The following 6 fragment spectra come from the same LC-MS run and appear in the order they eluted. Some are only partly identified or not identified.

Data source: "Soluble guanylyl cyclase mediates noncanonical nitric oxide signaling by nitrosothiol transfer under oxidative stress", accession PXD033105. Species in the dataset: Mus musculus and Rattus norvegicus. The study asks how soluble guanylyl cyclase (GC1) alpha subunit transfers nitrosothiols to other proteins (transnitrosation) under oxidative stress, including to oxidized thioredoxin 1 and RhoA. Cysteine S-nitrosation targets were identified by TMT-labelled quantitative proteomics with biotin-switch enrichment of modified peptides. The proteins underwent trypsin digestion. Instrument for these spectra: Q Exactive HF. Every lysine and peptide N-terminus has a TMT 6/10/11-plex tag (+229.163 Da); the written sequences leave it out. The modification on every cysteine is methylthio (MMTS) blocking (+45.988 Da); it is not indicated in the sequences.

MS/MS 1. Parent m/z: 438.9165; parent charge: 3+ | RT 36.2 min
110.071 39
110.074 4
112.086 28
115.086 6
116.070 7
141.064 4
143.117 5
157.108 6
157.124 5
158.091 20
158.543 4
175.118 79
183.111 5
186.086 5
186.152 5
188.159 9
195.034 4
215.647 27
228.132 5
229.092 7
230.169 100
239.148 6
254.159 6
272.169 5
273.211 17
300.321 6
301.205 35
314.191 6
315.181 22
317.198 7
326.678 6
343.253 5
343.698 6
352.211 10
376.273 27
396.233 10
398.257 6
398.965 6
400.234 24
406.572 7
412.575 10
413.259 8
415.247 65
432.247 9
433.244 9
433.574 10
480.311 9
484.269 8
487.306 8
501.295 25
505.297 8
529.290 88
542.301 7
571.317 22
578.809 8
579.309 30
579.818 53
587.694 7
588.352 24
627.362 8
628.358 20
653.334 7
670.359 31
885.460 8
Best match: ANNVQEVRR
Chance of being right: 0.80
Assigned peaks:
  230.169 intact tag
  529.290 b3
  175.118 y1
  415.247 b2
  301.205 b1
  670.359 y5-NH3
  112.086 immonium R-NH3
  215.647 y3²⁺
  501.295 a3
  158.091 y1-NH3
  628.358 b4
  273.211 a1
  433.574 p-NH3³⁺ iso1
  433.244 p-NH3³⁺
  413.259 y3-NH3
  885.460 b6
  229.092 internal NN
  542.301 y4-NH3
  314.191 y2-NH3
  157.108 y1-H2O
  228.132 internal VQ

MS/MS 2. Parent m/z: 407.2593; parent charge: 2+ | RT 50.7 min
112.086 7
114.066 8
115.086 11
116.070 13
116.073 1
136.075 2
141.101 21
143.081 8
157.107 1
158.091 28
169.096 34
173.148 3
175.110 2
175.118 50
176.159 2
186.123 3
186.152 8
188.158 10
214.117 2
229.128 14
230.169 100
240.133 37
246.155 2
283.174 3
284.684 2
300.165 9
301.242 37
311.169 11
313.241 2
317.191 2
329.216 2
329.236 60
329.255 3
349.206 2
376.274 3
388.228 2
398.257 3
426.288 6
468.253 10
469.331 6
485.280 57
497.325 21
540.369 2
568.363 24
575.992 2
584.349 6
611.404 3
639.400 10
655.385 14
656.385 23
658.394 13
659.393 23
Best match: no reliable match

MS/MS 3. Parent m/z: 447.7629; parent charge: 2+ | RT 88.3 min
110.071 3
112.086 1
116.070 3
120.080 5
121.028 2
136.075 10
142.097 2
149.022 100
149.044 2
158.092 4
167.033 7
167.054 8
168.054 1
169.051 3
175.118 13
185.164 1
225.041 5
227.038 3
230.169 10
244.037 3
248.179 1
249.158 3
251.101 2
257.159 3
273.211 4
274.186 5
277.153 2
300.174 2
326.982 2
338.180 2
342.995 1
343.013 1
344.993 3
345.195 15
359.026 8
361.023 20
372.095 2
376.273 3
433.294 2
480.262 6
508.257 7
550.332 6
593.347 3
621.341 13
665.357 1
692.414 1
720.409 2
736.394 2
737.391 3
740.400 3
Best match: unidentified

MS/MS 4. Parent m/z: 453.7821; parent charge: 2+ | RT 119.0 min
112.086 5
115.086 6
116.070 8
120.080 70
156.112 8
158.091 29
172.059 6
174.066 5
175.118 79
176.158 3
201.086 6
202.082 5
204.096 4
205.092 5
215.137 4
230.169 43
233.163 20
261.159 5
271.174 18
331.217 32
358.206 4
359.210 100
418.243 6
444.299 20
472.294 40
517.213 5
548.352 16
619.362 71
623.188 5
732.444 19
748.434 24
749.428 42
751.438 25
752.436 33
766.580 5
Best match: no reliable match

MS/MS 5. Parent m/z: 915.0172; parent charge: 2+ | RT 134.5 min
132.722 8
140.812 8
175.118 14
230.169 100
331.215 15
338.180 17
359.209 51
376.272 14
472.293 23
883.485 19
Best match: unassigned

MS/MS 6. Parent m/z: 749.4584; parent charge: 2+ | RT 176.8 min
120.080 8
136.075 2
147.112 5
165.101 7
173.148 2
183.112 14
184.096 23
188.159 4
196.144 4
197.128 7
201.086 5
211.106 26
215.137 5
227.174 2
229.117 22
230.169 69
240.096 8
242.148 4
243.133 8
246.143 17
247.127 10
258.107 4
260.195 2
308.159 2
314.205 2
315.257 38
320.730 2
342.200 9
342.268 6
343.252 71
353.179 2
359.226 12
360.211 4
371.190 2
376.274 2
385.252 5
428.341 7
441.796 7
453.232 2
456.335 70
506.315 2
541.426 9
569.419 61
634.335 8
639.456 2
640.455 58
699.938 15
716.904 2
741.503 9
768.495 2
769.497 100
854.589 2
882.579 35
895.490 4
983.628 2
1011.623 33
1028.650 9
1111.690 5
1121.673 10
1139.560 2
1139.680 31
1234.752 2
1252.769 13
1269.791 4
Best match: unidentified